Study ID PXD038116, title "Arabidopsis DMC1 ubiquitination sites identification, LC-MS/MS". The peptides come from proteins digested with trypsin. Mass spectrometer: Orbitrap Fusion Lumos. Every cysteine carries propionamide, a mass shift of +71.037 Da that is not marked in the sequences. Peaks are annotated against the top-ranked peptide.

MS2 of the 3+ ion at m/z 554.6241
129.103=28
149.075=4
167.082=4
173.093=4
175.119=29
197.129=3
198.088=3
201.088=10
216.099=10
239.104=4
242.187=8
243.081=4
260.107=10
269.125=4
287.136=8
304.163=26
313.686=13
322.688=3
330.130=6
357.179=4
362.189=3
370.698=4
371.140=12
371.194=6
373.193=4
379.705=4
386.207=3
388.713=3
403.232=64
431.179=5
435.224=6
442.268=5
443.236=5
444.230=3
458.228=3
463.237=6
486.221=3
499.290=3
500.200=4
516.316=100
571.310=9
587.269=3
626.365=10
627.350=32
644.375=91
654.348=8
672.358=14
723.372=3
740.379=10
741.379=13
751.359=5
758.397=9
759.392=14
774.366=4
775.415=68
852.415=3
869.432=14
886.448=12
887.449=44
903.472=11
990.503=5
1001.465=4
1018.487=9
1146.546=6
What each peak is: y1+ = 175.119; y2+ = 304.163; y3+ = 403.232; y4+ = 516.316; y5+ = 644.375; y5++ = 322.688; y6+ = 775.415; y7+ = 903.472; y8+ = 990.503; b2+ = 242.187; b4+ = 442.268; b5+ = 571.310; b6+ = 672.358; b7+ = 759.392; b8+ = 887.449; b8++ = 444.230; b9+ = 1018.487; b10+ = 1146.546; y2-NH3+ = 287.136; y3-NH3+ = 386.207; y4-NH3+ = 499.290; y5-H2O+ = 626.365; y5-NH3+ = 627.350; y5-H2O++ = 313.686; y6-NH3+ = 758.397; y7-NH3+ = 886.448; y7-H2O++ = 443.236; b6-H2O+ = 654.348; b7-H2O+ = 741.379; b7-H2O++ = 371.194; b8-H2O+ = 869.432; b8-H2O++ = 435.224; b9-NH3+ = 1001.465; internal AE-CO = 173.093; internal SQ-H2O = 198.088; internal AE = 201.088; internal SQ = 216.099; internal QM = 260.107; internal AEE = 330.130; internal MQL = 373.193; internal AEET = 431.179; internal KAEE = 458.228
What it could be:
* LKAEETSQMQLVER 0.85
* KLAEETSQMQLVER 0.15
Modified residues: none
Calculated monoisotopic mass: 1660.8454 Da
Intensity explained: 85%
Bond coverage: 11 of 13
Neutral mass: 1660.850 Da
Residues whose order the peaks leave open: L1-K2, A3-E4